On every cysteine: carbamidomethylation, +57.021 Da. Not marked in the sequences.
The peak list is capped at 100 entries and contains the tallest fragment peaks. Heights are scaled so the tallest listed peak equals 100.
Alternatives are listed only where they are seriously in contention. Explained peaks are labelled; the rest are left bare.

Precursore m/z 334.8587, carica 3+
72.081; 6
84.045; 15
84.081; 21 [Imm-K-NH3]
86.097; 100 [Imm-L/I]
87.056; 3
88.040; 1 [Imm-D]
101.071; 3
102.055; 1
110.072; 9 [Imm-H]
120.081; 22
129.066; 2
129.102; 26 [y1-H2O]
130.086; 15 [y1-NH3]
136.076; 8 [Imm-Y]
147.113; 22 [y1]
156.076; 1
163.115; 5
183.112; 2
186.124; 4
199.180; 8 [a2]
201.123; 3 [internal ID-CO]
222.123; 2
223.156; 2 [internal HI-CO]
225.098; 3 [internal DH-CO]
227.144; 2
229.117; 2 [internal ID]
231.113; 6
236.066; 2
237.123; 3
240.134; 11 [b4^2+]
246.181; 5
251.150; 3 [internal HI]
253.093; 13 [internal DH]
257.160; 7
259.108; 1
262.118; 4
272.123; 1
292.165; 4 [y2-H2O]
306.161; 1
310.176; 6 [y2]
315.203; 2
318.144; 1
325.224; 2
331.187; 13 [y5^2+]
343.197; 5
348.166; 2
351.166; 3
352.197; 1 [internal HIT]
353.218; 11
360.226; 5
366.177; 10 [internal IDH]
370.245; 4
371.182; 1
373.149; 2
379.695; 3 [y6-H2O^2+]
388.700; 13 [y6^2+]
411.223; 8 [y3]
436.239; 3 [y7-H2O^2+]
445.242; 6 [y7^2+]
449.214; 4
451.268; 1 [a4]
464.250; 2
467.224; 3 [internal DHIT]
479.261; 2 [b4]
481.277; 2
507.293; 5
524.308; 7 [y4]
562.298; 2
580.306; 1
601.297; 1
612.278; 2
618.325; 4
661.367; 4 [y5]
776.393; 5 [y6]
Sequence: LIDHITYK
Confidence: confident
Mods: none
Error: -0.3 ppm
Matched intensity: 68%
Backbone bonds with an ion: 7 of 7
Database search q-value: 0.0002
Protein match: Pantothenate synthetase (panC, D8DWA8)
Location: 275-282
Protein's organism: Segatella baroniae
Measured neutral mass: 1001.554 Da
Stretches of unproven order: none

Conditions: Sample origin: Segatella baroniae B14. The protease here was trypsin. Instrument: Q Exactive HF (fragmentation by HCD).